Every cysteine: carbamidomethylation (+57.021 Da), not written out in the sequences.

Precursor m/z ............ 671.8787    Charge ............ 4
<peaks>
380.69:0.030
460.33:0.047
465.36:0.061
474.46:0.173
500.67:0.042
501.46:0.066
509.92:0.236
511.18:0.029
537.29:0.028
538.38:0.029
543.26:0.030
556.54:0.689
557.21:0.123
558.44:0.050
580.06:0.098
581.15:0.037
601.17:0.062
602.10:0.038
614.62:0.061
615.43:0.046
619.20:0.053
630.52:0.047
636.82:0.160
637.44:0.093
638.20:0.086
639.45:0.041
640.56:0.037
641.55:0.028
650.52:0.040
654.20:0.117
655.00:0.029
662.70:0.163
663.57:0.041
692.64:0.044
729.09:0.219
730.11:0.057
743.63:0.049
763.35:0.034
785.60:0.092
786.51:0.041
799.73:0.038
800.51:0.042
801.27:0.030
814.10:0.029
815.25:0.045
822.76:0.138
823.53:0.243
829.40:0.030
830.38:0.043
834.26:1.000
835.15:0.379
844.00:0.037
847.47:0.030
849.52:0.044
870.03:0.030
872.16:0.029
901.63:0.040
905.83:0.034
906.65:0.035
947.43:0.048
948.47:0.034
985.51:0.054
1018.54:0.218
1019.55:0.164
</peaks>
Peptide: AFADKLTEAAPLIAAQESAREALVAK
P(correct): 90%
Molecular formula: C119H198N32O38 | Precursor error: +11.6 ppm | Explained intensity: 52% | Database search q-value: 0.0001 | Residues whose order the peaks leave open: A1-A9, I13-A14, A15-R20, A22-K26
Fragment annotation: y5 = 501.46; y6 +E = 630.52; y12++ = 636.82; y14++ +IA = 729.09; y15++ +L = 785.60; y16++ +P = 834.26; y16+++ = 556.54; y17+++ +A = 580.06; b9 = 947.43; b9++ = 474.46; b10 +A = 1018.54; b10++ = 509.92; b9 isotope = 948.47; b10 isotope = 1019.55

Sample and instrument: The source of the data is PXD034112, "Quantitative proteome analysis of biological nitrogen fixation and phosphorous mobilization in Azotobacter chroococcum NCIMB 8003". Conditions of this sample: organism: Azotobacter chroococcum; strain: NCIMB 8003; material: cells. The protease used was trypsin. Acquisition: CID on Orbitrap Fusion. MS2 resolution: low (0.5 m/z tolerance).